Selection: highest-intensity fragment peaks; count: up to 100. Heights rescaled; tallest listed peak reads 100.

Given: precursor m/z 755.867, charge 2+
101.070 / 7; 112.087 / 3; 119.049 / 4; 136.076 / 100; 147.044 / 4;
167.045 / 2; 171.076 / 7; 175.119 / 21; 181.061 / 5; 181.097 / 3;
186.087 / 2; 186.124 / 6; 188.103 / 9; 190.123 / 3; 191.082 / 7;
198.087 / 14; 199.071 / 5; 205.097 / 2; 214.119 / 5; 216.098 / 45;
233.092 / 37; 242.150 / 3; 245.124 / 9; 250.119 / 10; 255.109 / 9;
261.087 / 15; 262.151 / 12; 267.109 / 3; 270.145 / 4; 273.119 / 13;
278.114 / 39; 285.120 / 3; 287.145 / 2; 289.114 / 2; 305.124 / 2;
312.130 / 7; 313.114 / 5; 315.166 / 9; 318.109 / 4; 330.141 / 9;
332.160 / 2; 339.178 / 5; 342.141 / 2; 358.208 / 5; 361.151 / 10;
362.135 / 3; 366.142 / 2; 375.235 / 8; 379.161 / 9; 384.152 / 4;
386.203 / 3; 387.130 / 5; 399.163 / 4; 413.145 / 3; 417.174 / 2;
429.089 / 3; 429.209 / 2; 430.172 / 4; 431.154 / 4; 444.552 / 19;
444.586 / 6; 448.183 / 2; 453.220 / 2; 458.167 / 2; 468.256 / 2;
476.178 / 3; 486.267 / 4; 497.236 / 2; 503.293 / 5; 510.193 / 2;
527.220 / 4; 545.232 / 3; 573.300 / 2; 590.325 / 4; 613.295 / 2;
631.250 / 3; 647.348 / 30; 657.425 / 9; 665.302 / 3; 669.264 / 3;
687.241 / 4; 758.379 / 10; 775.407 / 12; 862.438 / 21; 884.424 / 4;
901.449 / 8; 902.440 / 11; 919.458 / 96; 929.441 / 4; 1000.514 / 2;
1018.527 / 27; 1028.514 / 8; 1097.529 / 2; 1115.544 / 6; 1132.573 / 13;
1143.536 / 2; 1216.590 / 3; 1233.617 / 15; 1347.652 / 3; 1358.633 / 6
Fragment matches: 175.119 [y1 +R] | 262.151 [y2 +S] | 375.235 [y3 +L] | 503.293 [y4 +Q] | 590.325 [y5 +S] | 647.348 [y6 +G] | 775.407 [y7 +Q] | 862.438 [y8 +S] | 919.458 [y9 +G] | 1018.527 [y10 +V] | 1132.573 [y11 +N] | 1233.617 [y12 +T] | 1347.652 [y13 +N] | 278.114 [b2 +YN] | 379.161 [b3 +T] | 245.124 [y2-NH3] | 358.208 [y3-NH3] | 486.267 [y4-NH3] | 573.300 [y5-NH3] | 758.379 [y7-NH3] | 901.449 [y9-H2O] | 902.440 [y9-NH3] | 1000.514 [y10-H2O] | 1115.544 [y11-NH3] | 1216.590 [y12-NH3] | 261.087 [b2-NH3] | 361.151 [b3-H2O] | 362.135 [b3-NH3] | 476.178 [b4-NH3] | 250.119 [a2] | 186.087 [int(QG)] | 186.124 [int(NV-CO)] | 188.103 [int(NT-CO)] | 198.087 [int(NT-H2O)] | 214.119 [int(NV)] | 216.098 [int(NT)] | 242.150 [int(QL)] | 255.109 [int(GSQ-H2O)] | 273.119 [int(GSQ)] | 312.130 [int(NTN-H2O)] | 315.166 [int(TNV)] | 330.141 [int(NTN)] | 386.203 [int(GSQL)] | 429.209 [int(NTNV)] | 101.070 [imm Q] | 112.087 [imm R-NH3] | 136.076 [imm Y]
Candidates:
1) YNTNVGSQGSQLSR: 99%
Matched intensity: 73%
Bond coverage: 13 of 13
Measured neutral mass: 1509.719 Da
Order not shown by the fragments: none

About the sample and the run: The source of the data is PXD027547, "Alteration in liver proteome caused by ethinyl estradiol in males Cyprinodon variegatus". This sample is of Cyprinodon variegatus origin. The sample: run type: fraction series; material: liver; sex: male; TMT mix: 5 ethinyl estradiol 100 ng/L pools and 5 solvent control (DMSO) pools; time: 7 days exposure. Protease used: trypsin. Acquisition instrument: LTQ Orbitrap Elite.